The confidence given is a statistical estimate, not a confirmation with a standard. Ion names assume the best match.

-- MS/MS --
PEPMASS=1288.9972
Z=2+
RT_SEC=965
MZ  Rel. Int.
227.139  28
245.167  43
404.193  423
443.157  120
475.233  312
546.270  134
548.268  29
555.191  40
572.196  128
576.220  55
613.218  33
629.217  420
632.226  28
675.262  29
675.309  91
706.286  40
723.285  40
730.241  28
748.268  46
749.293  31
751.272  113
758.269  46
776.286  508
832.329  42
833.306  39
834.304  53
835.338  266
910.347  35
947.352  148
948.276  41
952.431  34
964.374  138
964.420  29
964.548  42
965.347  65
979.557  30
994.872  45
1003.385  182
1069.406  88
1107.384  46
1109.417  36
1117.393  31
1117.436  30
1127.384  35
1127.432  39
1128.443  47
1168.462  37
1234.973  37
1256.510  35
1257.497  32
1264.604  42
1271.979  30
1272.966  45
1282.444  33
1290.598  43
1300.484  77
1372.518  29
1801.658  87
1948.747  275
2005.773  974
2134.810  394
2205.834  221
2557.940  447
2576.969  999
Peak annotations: 2576.969 prec, 2005.773 y17, 776.286 b7, 404.193 y3, 629.217 b6, 2134.810 y18, 475.233 y4, 1948.747 y16, 835.338 y7, 2205.834 y19, 1003.385 y17++, 947.352 b9, 964.374 y8, 546.270 y5, 572.196 b5, 443.157 b4, 675.309 y6, 1801.658 y15, 1128.443 y9 iso1, 758.269 b7-H2O, 1107.384 b10, 994.872 y17-NH3++, 1127.432 y9, 833.306 b8, 1109.417 y9-H2O, 227.139 y2-NH3
Matches: {"[-17.0265]-QMEAEGFGNC[+57.0215]TNQYEC[+57.0215]EAAC[+57.0215]PK": "90%"}
Calculated mass: 2575.9712 Da
Mass error: +3.3 ppm
Explained intensity: 76%
Protein match: 4Fe-4S ferredoxin iron-sulfur binding domain protein (Amuc_0984, B2UQS8)
Location: 209-230
Neutral mass: 2575.980 Da

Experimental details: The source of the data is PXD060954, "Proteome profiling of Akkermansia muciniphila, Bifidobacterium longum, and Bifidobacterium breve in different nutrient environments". Material from Akkermansia muciniphila ATCC BAA-835 was analysed. Experimental condition: strain: ATCC BAA-835; treatment: monoculture; medium: BHI base medium; material: cell pellet; time: 24 h. Enzymatic digestion was performed using trypsin. Recorded on timsTOF Pro.